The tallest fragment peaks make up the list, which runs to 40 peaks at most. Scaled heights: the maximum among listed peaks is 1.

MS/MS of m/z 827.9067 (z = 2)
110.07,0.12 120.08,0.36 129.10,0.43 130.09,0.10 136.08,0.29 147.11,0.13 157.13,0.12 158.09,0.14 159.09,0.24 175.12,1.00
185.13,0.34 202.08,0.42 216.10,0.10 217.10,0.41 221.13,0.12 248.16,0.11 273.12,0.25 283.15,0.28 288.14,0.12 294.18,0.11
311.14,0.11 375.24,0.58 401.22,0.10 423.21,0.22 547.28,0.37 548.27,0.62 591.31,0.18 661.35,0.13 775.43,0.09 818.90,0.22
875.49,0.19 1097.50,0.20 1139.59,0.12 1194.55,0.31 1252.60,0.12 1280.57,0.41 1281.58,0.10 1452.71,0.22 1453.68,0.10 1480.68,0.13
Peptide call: SNAEITYTLLGSGAEK at M+1
Confidence: 90%
Other contenders: nothing close
Protein's organism: Homo sapiens; Measured neutral mass: 1653.799 Da (M+1 peak); Order taken from the database: S1-N2, E4-I5, T6-Y7, T8-L9, G11-E15
Interpreted peaks:
129.10	y_1-H2O
130.09	y_1-NH3
136.08	Imm-Y
147.11	y_1
202.08	b_2
216.10	SGA internal
273.12	b_3
548.27	y_6
661.35	y_7
818.90	p-NH3 2+
875.49	y_9
1139.59	y_11

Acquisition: The sample comes from Homo sapiens. Enzymatic digestion was performed using trypsin. Fragmented by HCD.